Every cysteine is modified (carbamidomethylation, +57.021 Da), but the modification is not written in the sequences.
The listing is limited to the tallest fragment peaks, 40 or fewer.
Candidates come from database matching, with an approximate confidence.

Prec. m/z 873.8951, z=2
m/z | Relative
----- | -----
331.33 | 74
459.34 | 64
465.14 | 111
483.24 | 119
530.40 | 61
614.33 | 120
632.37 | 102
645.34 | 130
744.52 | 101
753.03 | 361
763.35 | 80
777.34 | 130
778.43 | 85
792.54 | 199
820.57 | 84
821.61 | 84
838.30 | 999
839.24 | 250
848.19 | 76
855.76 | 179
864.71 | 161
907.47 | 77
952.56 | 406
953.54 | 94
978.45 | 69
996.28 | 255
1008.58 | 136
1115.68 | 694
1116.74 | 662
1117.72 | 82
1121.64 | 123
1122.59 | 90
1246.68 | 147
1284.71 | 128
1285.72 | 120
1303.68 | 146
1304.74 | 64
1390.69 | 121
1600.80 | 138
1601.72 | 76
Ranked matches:
- EINSGMYCFDAQALK, probability 0.99
Modifications: only the fixed ones
Theoretical neutral mass: 1745.7753 Da
Precursor error: +0.2 ppm
Matched intensity: 45%
Protein's organism: Eubacterium limosum
Precursor neutral mass: 1745.776 Da
Explained peaks: 331.33: y3, 459.34: y4, 530.40: y5, 645.34: y6, 792.54: y7, 952.56: y8, 1115.68: y9, 1246.68: y10, 1303.68: y11, 1390.69: y12, 753.03: y13^2+, 632.37: b6, 1600.80: b14, 483.24: b5-H2O, 614.33: b6-H2O, 777.34: b7-H2O, 953.54: y8 isotope, 1304.74: y11 isotope, 1601.72: b14 isotope

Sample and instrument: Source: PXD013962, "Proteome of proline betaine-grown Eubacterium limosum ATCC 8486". Organism: Eubacterium limosum. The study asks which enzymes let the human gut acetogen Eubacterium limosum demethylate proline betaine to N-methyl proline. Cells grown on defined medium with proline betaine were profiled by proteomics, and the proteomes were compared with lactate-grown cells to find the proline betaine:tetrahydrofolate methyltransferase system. The sample: strain: ATCC 8486; material: cells; medium: defined medium with 50 mM proline betaine; treatment: growth substrate proline betaine. Proteolytic enzyme: trypsin. The measurements were made on Orbitrap Fusion. MS2 resolution: low (0.5 m/z tolerance).